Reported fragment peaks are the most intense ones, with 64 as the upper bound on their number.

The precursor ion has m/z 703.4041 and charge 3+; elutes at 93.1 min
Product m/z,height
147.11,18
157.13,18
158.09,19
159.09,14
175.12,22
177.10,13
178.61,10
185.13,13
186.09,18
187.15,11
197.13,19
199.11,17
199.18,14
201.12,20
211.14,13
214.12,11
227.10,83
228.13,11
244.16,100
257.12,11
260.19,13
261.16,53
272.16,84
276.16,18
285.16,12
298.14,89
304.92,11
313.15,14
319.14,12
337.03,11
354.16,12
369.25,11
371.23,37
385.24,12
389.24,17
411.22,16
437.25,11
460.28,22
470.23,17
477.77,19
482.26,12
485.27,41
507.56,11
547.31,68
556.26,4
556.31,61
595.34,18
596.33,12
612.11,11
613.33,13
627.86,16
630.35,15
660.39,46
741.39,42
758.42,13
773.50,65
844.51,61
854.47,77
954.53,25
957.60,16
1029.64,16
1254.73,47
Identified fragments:
* 147.11 = y1 +K
* 276.16 = y2 +E
* 389.24 = y3 +L
* 460.28 = y4 +A
* 547.31 = y5 +S
* 660.39 = y6 +L
* 844.51 = y8 +AL
* 957.60 = y9 +L
* 1254.73 = y12 +PEA
* 627.86 = y12++
* 272.16 = b2 +[Carbamidomethyl]-TL
* 371.23 = b3 +V
* 485.27 = b4 +N
* 556.31 = b5 +A
* 613.33 = b6 +G
* 741.39 = b7 +Q
* 854.47 = b8 +L
* 244.16 = a2
* 157.13 = internal AL-CO
* 158.09 = internal NA-CO
* 185.13 = internal AL
* 186.09 = internal NA
* 199.11 = internal PE-CO
* 201.12 = internal LS
* 211.14 = internal LP
* 214.12 = internal VN
* 227.10 = internal PE
* 257.12 = internal AGQ
* 285.16 = internal VNA
* 298.14 = internal PEA
* 369.25 = internal ALAL
* 385.24 = internal ALLS
* 411.22 = internal LPEA
* 482.26 = internal PEALA
* 595.34 = internal PEALAL
First choice: [Carbamidomethyl]-TLVNAGQLPEALALLSALEK (prob. 75%)

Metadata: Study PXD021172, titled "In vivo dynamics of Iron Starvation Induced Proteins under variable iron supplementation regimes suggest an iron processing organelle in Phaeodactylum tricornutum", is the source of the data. Derived from Phaeodactylum tricornutum. Sample details: material: cells. The peptides result from digestion with trypsin. Data acquired on Q Exactive Plus.